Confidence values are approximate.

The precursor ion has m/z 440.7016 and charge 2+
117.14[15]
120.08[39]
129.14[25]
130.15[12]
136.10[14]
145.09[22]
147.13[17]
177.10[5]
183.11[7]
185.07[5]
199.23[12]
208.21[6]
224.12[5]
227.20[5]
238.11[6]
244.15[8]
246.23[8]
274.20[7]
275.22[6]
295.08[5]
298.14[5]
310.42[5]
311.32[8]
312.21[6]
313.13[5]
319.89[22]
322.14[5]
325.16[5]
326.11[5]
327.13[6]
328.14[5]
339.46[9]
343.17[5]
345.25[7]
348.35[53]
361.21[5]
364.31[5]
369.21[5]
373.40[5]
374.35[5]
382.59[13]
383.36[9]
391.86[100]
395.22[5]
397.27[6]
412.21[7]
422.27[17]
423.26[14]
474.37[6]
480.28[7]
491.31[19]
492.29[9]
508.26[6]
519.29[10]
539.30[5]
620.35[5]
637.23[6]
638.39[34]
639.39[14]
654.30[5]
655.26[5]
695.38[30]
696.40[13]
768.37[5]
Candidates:
1. SGFS[Phospho]FKK: 55%
2. SFGS[Phospho]FKK: 10%
3. S[Phospho]FGSFKK: 5%
Annotated peaks for the first candidate: 147.13 y1 | 422.27 y3 | 145.09 b2 | 129.14 y1-18 | 491.31 y4-98 | 638.39 y5-98 | 319.89 y5-98^2+ | 695.38 y6-98 | 348.35 y6-98^2+ | 274.20 b3-18 | 361.21 b4-98 | 508.26 b5-98 | 117.14 a2 | 391.86 precursor-98^2+ | 120.08 imm(F) | 639.39 y5-98 isotope | 696.40 y6-98 isotope

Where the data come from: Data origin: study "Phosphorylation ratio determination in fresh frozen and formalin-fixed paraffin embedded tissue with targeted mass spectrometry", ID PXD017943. The biological material was derived from Homo sapiens. The sample: material: fresh frozen brain tissue; clinical group: normal brain. Note that the instrument was Orbitrap Fusion Lumos. Fragments were measured at unit resolution, so match them within 0.5 m/z.